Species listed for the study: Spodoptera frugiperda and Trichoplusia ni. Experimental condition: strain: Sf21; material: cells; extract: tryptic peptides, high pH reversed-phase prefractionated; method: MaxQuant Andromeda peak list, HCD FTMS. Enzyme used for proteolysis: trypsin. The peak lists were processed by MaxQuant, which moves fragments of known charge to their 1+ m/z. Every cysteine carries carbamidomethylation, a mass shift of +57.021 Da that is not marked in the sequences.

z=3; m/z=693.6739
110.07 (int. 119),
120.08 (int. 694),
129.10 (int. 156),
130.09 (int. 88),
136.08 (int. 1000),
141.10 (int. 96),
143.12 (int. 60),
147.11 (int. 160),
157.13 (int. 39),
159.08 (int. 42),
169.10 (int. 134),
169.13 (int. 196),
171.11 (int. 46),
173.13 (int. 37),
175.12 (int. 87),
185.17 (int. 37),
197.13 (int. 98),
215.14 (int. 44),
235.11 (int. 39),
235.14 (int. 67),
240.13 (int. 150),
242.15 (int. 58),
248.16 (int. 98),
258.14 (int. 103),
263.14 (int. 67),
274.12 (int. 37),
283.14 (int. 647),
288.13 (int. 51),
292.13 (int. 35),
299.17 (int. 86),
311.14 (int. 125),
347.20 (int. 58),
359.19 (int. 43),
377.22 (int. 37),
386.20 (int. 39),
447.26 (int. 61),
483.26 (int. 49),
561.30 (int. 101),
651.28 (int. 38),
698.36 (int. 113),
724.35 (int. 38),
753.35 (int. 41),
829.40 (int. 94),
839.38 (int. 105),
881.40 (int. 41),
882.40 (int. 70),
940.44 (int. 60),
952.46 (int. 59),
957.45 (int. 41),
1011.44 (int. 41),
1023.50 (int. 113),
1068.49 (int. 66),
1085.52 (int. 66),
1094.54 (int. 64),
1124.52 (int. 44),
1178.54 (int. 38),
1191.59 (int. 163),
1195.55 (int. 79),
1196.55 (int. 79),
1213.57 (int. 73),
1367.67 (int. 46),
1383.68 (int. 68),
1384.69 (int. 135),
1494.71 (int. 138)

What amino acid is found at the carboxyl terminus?
Lysine (K)

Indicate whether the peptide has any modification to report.
Nope.

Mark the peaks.
y1 +K = 147.11, y2 +T = 248.16, y4 +AQ = 447.26, y5 +N = 561.30, y6 +H = 698.36, y7 +M = 829.40, y8 +Q = 957.45, y9 +Q = 1085.52, y10 +Q = 1213.57, y12 +GL = 1383.68, b2 +YF = 311.14, b7 = 753.35, y1-H2O = 129.10, y1-NH3 = 130.09, y3-NH3 = 359.19, y8-NH3 = 940.44, y9-NH3 = 1068.49, y10-NH3 = 1196.55, y13-NH3 = 1494.71, a2 = 283.14, int GL-CO = 143.12, int GL = 171.11, int FS = 235.11, int SGL-H2O = 240.13, int LQ = 242.15, int SGL = 258.14, int FSG-H2O = 274.12, int FSG = 292.13, int GLQ = 299.17, int SGLQ = 386.20, imm(H) = 110.07, imm(F) = 120.08, imm(Y) = 136.08

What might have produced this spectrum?
YFSGLQGLQQQMHNAQTK (0.99)

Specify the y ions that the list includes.
y1, y2, y4, y5, y6, y7, y8, y9, y10 and y12.

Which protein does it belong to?
MICOS complex subunit MIC60 (LOC118270324, A0A9R0D698, Spodoptera frugiperda), residues 251 to 268.

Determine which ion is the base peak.
The ion imm(Y) accounts for m/z 136.08: the immonium ion of tyrosine.

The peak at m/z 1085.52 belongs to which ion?
m/z 1085.52, ion y9, the last 9 residues (QQMHNAQTK), charge 1+.